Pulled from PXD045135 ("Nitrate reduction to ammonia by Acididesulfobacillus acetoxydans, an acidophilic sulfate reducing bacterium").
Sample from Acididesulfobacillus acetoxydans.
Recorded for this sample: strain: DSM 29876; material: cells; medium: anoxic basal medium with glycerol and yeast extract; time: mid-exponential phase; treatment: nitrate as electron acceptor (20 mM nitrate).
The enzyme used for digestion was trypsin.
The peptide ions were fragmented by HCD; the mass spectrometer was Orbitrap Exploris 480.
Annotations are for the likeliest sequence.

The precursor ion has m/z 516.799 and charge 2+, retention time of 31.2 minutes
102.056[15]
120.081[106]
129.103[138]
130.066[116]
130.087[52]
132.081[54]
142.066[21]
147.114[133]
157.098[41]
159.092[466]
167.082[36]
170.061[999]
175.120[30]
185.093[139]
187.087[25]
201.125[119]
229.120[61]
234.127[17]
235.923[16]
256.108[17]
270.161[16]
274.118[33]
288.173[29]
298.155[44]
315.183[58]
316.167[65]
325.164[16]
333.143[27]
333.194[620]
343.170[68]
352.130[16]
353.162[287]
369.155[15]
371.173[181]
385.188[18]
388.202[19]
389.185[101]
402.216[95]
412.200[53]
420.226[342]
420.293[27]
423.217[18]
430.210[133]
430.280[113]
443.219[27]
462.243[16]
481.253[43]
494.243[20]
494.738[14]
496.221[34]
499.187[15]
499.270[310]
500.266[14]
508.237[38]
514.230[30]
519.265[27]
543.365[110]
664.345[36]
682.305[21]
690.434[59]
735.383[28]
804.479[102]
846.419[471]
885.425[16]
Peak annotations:
201.125 → a2
430.280 → y4
543.365 → y5
120.081 → F immonium
804.479 → y7
229.120 → b2
690.434 → y6
175.120 → y1
Top hit: DLNFIGVVR (fairly high, 90%)
Mods: none; Calculated monoisotopic mass: 1031.5764 Da; Backbone bonds with an ion: 5 of 8; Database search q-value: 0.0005; Organism: Acididesulfobacillus acetoxydans; Neutral mass: 1031.583 Da